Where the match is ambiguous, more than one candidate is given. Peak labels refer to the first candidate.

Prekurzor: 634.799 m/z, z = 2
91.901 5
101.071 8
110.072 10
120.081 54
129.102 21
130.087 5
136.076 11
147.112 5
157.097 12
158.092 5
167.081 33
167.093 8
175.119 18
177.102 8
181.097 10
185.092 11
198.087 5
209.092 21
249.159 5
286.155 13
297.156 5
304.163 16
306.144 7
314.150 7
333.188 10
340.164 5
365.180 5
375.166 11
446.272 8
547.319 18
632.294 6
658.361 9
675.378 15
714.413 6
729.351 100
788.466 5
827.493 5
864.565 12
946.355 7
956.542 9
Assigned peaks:
mz,ion
101.071,Q immonium
120.081,F immonium
157.097,internal-PS-CO
158.092,y1-NH3+
167.081,internal-PS-H2O
175.119,y1+
181.097,a2+
185.092,internal-PS
209.092,b2+
286.155,y2-H2O+
297.156,internal-PGAA
304.163,y2+
306.144,b3+
365.180,y7++
375.166,b4-H2O+
632.294,y6+
729.351,y7+
Best hit: [Gln->pyro-Glu]-QPPSFPGAAEER 99%
Chemical formula: C56H81N15O19 | Theoretical neutral mass: 1267.5833 Da | Intensity explained: 63% | Protein match: General transcription factor 3C polypeptide 1 (GTF3C1, Q12789) | Residues: 531-542 | Organism: Homo sapiens | Precursor neutral mass: 1267.583 Da | Order not fixed by the main ion series: Q1-P2, S4-F5, G7-E10

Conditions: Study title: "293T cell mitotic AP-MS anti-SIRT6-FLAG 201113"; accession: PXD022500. Species sampled: Homo sapiens. Sample conditions: strain: HEK293T; material: cells; treatment: paclitaxel (mitotic arrest); time: mitosis; medium: DMEM with 10% fetal bovine serum; extract: anti-FLAG immunoprecipitation, in-gel digest. Digestion: trypsin. Recorded with HCD fragmentation (instrument: Q Exactive HF).